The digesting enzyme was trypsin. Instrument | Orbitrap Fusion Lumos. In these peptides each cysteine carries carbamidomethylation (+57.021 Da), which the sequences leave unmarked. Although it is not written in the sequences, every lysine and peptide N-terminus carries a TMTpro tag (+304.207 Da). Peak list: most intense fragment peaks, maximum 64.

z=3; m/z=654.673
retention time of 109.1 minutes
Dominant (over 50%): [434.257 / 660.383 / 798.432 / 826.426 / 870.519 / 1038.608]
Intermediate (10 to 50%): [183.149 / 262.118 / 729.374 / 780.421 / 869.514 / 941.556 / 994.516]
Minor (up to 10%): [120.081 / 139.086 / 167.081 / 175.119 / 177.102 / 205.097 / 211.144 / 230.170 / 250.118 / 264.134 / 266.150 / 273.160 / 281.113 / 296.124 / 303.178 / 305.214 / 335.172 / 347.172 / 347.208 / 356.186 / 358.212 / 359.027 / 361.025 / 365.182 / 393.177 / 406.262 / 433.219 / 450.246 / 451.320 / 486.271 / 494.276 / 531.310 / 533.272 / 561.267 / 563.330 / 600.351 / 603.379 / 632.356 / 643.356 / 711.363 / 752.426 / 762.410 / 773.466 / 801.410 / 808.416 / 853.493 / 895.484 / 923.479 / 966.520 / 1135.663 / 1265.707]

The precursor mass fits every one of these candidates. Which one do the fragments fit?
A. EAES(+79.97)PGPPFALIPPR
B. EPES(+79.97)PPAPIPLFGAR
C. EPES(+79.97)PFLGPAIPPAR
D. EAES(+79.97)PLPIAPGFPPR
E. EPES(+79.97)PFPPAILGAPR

Pick B, EPES(+79.97)PPAPIPLFGAR. Matched ions (b and y): 3 for A, 12 for B, 5 for C, 3 for D and 5 for E.

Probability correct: 0.99
Fragment assignments:
ion	m/z
F immonium	120.081
y(1)	175.119
internal FG-CO	177.102
internal PI-CO	183.149
internal FG	205.097
internal PI	211.144
internal PPA	266.150
y(3)	303.178
intact tag	305.214
internal PLF	358.212
a(1)	406.262
y(4)-NH3	433.219
b(1)	434.257
y(4)	450.246
internal PLFGA	486.271
b(2)	531.310
y(5)	563.330
a(3)	632.356
y(6)-NH3	643.356
y(6)	660.383
b(4)-H3PO4	729.374
y(7)	773.466
b(5)-H3PO4	826.426
y(8)-NH3	853.493
y(8)	870.519
b(6)-H3PO4	923.479
y(9)	941.556
b(7)-H3PO4	994.516
y(10)	1038.608
y(11)	1135.663